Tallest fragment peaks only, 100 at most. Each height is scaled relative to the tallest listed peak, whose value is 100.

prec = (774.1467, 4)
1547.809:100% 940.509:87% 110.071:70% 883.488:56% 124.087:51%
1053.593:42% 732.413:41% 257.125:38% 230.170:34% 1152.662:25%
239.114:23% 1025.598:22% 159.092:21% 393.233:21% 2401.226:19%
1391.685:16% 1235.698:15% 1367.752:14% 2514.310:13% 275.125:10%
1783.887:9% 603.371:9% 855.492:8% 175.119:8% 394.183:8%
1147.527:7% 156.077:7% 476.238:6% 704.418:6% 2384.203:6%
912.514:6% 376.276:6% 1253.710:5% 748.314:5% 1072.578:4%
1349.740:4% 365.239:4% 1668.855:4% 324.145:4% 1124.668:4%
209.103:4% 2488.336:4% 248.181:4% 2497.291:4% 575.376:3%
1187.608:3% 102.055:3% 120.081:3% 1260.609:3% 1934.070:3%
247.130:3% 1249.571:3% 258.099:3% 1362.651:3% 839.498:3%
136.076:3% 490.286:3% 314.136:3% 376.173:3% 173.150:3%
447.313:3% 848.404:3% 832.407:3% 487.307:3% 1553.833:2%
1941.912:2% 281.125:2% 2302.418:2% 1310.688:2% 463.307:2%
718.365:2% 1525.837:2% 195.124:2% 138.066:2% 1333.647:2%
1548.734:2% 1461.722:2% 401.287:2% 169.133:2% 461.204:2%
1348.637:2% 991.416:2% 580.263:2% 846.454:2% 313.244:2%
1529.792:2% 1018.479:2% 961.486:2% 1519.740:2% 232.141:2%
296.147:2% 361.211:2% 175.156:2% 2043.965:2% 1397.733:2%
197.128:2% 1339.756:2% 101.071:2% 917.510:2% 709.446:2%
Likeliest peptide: (+229.16)-YPIEHGIITNWDDMEK(+229.16)IWHHT
Chance of being right: 0.99
Calculated monoisotopic mass: 3092.5584 Da | Mass error: -0.2 ppm | Matched intensity: 44% | Cleavages seen: 15 of 20 | Neutral mass: 3092.558 Da | Order taken from the database: H5-I8, M14-E15, H20-T21
Peak annotations: 102.055 y1-H2O, 110.071 Imm-H, 136.076 Imm-Y, 159.092 Imm-W, 230.170 intact tag, 239.114 y2-H2O, 257.125 y2, 365.239 a1, 376.173 y3-H2O, 393.233 b1, 394.183 y3, 461.204 internal WHH, 490.286 b2, 575.376 a3, 580.263 y4, 603.371 b3, 704.418 a4, 732.413 b4, 1124.668 a8, 1152.662 b8, 1235.698 b9-H2O, 1253.710 b9, 1310.688 y8, 1339.756 a10, 1349.740 b10-H2O, 1367.752 b10, 1525.837 a11, 1553.833 b11, 1668.855 b12, 1783.887 b13, 1941.912 y13, 2043.965 b15, 2384.203 b16-NH3, 2401.226 b16, 2497.291 b17-NH3, 2514.310 b17

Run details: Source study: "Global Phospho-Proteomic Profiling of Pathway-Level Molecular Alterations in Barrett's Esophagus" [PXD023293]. The sample under study is from Homo sapiens. Conditions of this sample: material: esophageal biopsy; multiplexed: Barrett's esophagus, paired adjacent normal and non-Barrett's control biopsies. Digestion enzyme: trypsin. For these measurements the instrument was Q Exactive HF-X. Fragment m/z values are singly charged equivalents where a charge could be assigned, and as recorded otherwise.